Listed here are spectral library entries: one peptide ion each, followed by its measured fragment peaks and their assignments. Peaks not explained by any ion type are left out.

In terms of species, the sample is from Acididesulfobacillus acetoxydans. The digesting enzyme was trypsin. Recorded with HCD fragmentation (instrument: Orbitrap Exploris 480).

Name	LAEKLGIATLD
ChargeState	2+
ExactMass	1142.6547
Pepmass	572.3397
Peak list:
mass=247.130, height=100 (y(2))
mass=879.535, height=95 (b(9)-H2O)
mass=897.545, height=85 (b(9))
mass=185.129, height=79 (b(2))
mass=157.135, height=76 (a(2))
mass=796.500, height=64 (b(8))
mass=725.466, height=50 (b(7))
mass=242.152, height=46 (internal GIA)
mass=612.375, height=36 (b(6))
mass=959.545, height=34 (y(9))
mass=102.056, height=31 (imm E)
mass=584.379, height=24 (a(6))
mass=440.273, height=23 (b(9)-H2O++)
mass=1030.591, height=22 (y(10))
//
Est. probability: 99%

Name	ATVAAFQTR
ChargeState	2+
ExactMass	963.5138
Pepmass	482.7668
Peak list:
mass=693.371, height=100 (y(6))
mass=622.333, height=65 (y(5))
mass=792.440, height=34 (y(7))
mass=551.297, height=30 (y(4))
mass=254.151, height=26 (b(3)-H2O)
mass=145.098, height=17 (a(2))
mass=173.093, height=15 (b(2))
mass=175.121, height=10 (y(1))
mass=155.083, height=9 (b(2)-H2O)
mass=404.227, height=9 (y(3))
mass=143.119, height=8 (internal VA-CO)
mass=173.130, height=8 (internal TV-CO)
mass=171.114, height=7 (internal VA)
mass=120.082, height=6 (imm F)
mass=272.163, height=6 (b(3))
mass=473.757, height=5 (p-H2O++)
mass=201.125, height=5 (internal TV)
mass=101.072, height=3 (imm Q)
mass=676.344, height=3 (y(6)-NH3)
//
Est. probability: 99%

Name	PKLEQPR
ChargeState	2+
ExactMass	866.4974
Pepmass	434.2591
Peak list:
mass=642.361, height=100 (y(5))
mass=770.457, height=33 (y(6))
mass=385.731, height=27 (y(6)++)
mass=529.274, height=27 (y(4))
mass=175.120, height=20 (y(1))
mass=226.157, height=19 (b(2))
mass=400.233, height=11 (y(3))
mass=101.072, height=8 (imm Q)
mass=339.244, height=7 (b(3))
mass=377.217, height=6 (y(6)-NH3++)
//
Est. probability: 95%

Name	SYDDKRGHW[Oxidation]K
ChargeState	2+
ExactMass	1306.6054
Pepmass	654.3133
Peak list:
mass=645.306, height=100 (p-H2O++)
mass=223.109, height=90 (a(2))
mass=581.260, height=76 (b(9)++)
mass=959.434, height=72 (b(8))
mass=331.178, height=61 (y(2)-H2O)
mass=414.239, height=32 (y(6)++)
mass=471.758, height=28 (y(7)++)
mass=1057.518, height=28 (y(8))
mass=349.187, height=25 (y(2))
mass=129.103, height=23 (y(1)-H2O)
mass=147.113, height=20 (y(1))
mass=572.252, height=20 (b(9)-H2O++)
mass=931.447, height=19 (a(8))
mass=699.373, height=18 (y(5))
mass=529.263, height=18 (y(8)++)
mass=251.104, height=17 (b(2))
mass=827.473, height=15 (y(6))
mass=610.793, height=14 (y(9)++)
mass=1161.525, height=12 (b(9))
mass=543.275, height=12 (y(4))
mass=366.135, height=10 (b(3))
mass=136.077, height=9 (imm Y)
mass=765.355, height=9 (b(6))
mass=479.289, height=9 (internal KRGH)
mass=480.222, height=8 (b(8)++)
mass=130.086, height=8 (y(1)-NH3)
mass=602.290, height=6 (y(9)-NH3++)
mass=525.261, height=5 (y(4)-H2O)
//
Est. probability: 90%